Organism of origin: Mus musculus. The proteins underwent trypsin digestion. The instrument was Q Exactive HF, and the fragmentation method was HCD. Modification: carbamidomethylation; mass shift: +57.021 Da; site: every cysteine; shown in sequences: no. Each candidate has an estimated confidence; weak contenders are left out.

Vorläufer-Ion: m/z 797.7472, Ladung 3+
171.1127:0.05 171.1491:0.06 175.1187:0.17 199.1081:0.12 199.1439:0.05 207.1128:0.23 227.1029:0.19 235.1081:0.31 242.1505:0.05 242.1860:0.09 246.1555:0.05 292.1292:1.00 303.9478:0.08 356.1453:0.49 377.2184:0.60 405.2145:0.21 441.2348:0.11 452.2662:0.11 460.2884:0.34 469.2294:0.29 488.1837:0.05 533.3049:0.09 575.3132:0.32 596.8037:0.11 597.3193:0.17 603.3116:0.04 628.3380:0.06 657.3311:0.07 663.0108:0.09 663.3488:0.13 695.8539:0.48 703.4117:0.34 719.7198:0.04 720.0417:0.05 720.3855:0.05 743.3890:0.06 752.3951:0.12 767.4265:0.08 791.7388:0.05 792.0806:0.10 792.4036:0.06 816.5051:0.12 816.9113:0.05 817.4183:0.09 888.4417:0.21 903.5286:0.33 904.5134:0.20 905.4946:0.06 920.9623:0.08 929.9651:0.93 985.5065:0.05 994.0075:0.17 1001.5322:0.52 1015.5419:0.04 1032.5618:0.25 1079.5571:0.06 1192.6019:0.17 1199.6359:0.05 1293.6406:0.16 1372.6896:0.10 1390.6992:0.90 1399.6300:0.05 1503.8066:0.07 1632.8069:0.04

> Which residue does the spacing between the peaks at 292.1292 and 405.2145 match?
The distance between the peaks is 113.0853, which fits the residue mass of leucine or isoleucine (L/I), 113.0841.

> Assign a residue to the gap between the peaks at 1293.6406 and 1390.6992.
The step is 97.0586; proline (P) has residue mass 97.0528 and matches it.

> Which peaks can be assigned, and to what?
175.1187 y1, 246.1555 y2, 460.2884 y4, 575.3132 y5, 703.4117 y6, 816.5051 y7, 903.5286 y8, 452.2662 y8^2, 1032.5618 y9, 1192.6019 y10, 596.8037 y10^2, 1293.6406 y11, 1390.6992 y12, 695.8539 y12^2, 1503.8066 y13, 752.3951 y13^2, 1632.8069 y14, 816.9113 y14^2, 929.9651 y16^2, 994.0075 y17^2, 235.1081 b2, 292.1292 b3, 405.2145 b4, 533.3049 b5, 888.4417 b8, 1001.5322 b9, 1199.6359 b11, 1015.5419 y9-NH3, 1372.6896 y12-H2O, 743.3890 y13-H2O^2, 920.9623 y16-H2O^2, 985.5065 y17-NH3^2, 207.1128 a2, 377.2184 a4, 791.7388 precursor-H2O^3, 792.0806 precursor-NH3^3, 171.1127 GL internal, 199.1081 PT internal, 227.1029 PE internal, 242.1505 AGL internal, 242.1860 LK internal, 356.1453 PEE internal, 441.2348 ELPT internal, 469.2294 PEEL internal, 488.1837 PTCE internal

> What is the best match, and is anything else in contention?
YAGLKPEELPTCESLKDTIAR (99%)

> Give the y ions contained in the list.
y1, y2, y4, y5, y6, y7, y8, y9, y10, y11, y12, y13, y14, y16 and y17.

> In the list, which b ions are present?
b2, b3, b4, b5, b8, b9 and b11.

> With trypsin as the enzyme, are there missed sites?
missed=1; after K16.